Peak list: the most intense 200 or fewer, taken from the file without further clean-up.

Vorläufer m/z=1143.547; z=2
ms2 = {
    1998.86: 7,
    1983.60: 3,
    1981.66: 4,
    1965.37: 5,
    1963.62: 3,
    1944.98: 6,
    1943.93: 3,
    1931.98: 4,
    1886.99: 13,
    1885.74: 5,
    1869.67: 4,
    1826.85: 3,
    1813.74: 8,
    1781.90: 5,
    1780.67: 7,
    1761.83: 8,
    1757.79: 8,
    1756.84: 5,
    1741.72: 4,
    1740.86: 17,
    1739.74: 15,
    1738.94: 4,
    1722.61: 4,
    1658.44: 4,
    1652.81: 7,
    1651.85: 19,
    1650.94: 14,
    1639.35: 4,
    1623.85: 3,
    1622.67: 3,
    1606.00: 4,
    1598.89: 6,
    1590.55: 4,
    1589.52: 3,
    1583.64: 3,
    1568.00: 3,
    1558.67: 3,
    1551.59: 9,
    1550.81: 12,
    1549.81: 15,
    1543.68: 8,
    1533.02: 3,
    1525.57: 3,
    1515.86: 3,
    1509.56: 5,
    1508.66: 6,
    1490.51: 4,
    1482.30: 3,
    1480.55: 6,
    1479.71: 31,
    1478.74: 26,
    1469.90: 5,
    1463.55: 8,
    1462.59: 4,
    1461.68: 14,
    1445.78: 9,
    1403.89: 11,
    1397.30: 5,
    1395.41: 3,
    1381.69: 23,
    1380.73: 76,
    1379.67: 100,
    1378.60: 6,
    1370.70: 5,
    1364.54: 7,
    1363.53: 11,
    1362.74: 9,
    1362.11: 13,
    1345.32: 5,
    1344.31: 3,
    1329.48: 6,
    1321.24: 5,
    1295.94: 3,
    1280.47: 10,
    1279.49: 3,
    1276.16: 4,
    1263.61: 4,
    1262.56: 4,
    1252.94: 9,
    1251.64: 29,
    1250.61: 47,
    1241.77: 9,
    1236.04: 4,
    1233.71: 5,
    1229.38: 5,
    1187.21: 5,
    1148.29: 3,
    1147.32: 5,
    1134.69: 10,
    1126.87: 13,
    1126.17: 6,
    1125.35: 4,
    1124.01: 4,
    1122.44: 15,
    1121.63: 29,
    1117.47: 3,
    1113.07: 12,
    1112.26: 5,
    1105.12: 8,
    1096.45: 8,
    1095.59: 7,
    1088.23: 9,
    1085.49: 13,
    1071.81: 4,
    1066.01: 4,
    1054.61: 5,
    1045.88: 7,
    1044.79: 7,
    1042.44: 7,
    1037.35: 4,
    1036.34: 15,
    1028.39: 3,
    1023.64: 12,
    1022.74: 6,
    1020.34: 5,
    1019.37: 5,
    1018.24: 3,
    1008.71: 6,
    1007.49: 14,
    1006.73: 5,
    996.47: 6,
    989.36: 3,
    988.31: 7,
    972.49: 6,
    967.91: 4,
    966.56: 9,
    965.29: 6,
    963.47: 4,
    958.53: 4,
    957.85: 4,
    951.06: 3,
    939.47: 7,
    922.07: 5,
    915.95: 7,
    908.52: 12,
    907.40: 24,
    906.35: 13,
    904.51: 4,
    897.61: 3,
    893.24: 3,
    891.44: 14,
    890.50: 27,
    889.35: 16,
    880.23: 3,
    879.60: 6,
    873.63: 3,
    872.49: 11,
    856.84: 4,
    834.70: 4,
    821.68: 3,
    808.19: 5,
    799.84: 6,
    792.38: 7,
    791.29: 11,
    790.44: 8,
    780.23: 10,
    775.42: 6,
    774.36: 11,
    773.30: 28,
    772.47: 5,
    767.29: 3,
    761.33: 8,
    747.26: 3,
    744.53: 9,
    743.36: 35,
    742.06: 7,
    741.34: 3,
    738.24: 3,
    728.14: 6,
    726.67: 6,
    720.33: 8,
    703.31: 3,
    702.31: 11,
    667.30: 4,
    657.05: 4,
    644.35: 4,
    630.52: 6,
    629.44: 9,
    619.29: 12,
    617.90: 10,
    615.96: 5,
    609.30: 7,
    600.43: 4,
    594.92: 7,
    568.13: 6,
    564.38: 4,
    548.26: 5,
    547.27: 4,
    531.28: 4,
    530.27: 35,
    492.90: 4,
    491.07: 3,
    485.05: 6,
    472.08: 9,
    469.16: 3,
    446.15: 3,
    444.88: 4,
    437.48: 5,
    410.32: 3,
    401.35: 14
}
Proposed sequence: QNTYETAVEENTYNVEILR
Match probability: 99%
Elemental formula: C98H152N26O37; Explained intensity: 46%; Source protein: Desmocollin-3 (Dsc3, P55850); Measured neutral mass: 2285.079 Da
Marked peaks:
401.35	y3
530.27	y4
629.44	y5
743.36	y6
906.35	y7
1007.49	y8
1121.63	y9
1250.61	y10
1379.67	y11
1478.74	y12
1549.81	y13
1650.94	y14
808.19	b7
907.40	b8
1036.34	b9
1279.49	b11
1543.68	b13
1756.84	b15
1885.74	b16
1998.86	b17
1461.68	y12-NH3
1761.83	y15-H2O
619.29	b5-NH3
720.33	b6-NH3
791.29	b7-NH3
889.35	b8-H2O
1019.37	b9-NH3
1262.56	b11-NH3
1363.53	b12-NH3
1525.57	b13-H2O
1739.74	b15-NH3
780.23	a7
890.50	b8-NH3 or y15^2
1362.74	y11-NH3 or b12-H2O
1134.69	precursor-H2O^2
531.28	y4 13C
744.53	y6 13C
792.38	b7-NH3 13C
908.52	b8 13C
1037.35	b9 13C
1122.44	y9 13C
1251.64	y10 13C
1263.61	b11-NH3 13C
1364.54	b12-NH3 13C
1380.73	y11 13C
1462.59	y12-NH3 13C
1550.81	y13 13C
1740.86	b15-NH3 13C

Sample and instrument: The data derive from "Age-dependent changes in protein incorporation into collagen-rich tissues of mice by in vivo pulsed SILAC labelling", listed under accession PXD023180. Source organism: Mus musculus. Sample details: treatment: pulsed SILAC heavy lysine diet. The proteins had been digested by trypsin. How were the ions fragmented? By CID. Expect fragment mass errors of up to 0.5 m/z.